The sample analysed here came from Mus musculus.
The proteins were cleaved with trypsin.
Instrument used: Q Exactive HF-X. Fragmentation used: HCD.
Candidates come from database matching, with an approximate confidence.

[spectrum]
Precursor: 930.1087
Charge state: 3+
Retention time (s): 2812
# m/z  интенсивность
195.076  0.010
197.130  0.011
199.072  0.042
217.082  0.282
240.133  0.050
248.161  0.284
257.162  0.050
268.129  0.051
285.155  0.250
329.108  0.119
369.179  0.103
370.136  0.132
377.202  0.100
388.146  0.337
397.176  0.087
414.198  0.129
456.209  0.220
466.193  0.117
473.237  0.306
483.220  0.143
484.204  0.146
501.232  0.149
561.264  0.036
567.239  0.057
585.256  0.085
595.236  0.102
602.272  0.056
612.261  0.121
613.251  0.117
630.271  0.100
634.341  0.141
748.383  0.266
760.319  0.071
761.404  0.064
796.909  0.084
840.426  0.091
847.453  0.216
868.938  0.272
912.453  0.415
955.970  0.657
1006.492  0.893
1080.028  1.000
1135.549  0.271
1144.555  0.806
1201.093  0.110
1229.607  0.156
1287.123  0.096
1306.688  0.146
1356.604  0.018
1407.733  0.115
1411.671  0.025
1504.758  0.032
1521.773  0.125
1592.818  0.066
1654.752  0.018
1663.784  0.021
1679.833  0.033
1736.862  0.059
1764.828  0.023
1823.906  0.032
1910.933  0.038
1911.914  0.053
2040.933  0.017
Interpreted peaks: 248.161 -> y2 +TK; 377.202 -> y3 +E; 634.341 -> y6 +GSL; 748.383 -> y7 +N; 847.453 -> y8 +V; 1306.688 -> y12; 1407.733 -> y13 +T; 1521.773 -> y14 +N; 1592.818 -> y15 +A; 796.909 -> y15^2+; 1679.833 -> y16 +S; 840.426 -> y16^2+; 1736.862 -> y17 +G; 868.938 -> y17^2+; 1823.906 -> y18 +S; 912.453 -> y18^2+; 1910.933 -> y19 +S; 955.970 -> y19^2+; 1006.492 -> y20^2+ +T; 1080.028 -> y21^2+ +F; 1144.555 -> y22^2+ +E; 1201.093 -> y23^2+ +L; 1229.607 -> y24^2+ +G; 217.082 -> b2 +SE; 388.146 -> b4 +NG; 501.232 -> b5 +L; 630.271 -> b6 +E; 2040.933 -> b20; 1504.758 -> y14-NH3; 1135.549 -> y22-H2O^2+; 199.072 -> b2-H2O; 370.136 -> b4-H2O; 483.220 -> b5-H2O; 484.204 -> b5-NH3; 612.261 -> b6-H2O; 613.251 -> b6-NH3; 760.319 -> b7-NH3; 473.237 -> a5; 285.155 -> internal NGL; 414.198 -> internal ENGL
Plausible peptides: {"SENGLEFTSSGSANTETTKVNGSLETK": 0.99}
Elemental formula: C114H186N32O49; Error: -0.1 ppm; Source protein: Non-selective voltage-gated ion channel VDAC1 (Vdac1, Q60932); Protein positions: 48-74; Species: Mus musculus; Observed mass: 2787.304 Da; Order taken from the database: S1-E2, E16-K19, G22-L24, T26-K27